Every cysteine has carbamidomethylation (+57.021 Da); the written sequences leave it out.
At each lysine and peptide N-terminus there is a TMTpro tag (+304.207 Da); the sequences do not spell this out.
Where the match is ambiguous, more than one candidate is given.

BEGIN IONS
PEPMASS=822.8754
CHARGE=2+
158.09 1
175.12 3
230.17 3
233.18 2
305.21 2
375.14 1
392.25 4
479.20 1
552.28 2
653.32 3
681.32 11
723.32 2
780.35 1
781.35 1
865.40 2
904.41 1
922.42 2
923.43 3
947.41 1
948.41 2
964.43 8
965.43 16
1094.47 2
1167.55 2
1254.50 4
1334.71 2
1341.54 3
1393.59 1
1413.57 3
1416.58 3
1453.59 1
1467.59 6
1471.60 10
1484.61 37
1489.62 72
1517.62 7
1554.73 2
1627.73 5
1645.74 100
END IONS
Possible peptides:
* SCEPSGPFSCGR: 0.90
Modified residues: only the fixed ones
Matched intensity: 14%
Bonds covered: 7 of 11
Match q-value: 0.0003
Organism: Python bivittatus
Neutral mass: 1643.736 Da
Order not fixed by the main ion series: P4-S5, P7-F8, S9-G11
Matched peaks: [(158.09, "y1-NH3"), (175.12, "y1"), (305.21, "whole tag"), (375.14, "y3-NH3"), (392.25, "b1"), (479.20, "y4"), (552.28, "b2"), (653.32, "a3"), (681.32, "b3"), (723.32, "y6"), (780.35, "y7"), (865.40, "b5"), (904.41, "b6-H2O"), (922.42, "b6"), (947.41, "y9-NH3"), (964.43, "y9")]

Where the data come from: Organism: Python bivittatus. Recorded for this sample: material: heart ventricle tissue; mixed: pooled feeding timepoints (TMT multiplex). Cleaved with trypsin. MS instrument: Q Exactive HF-X. The software merged each recognised isotope cluster into one peak at charge 1.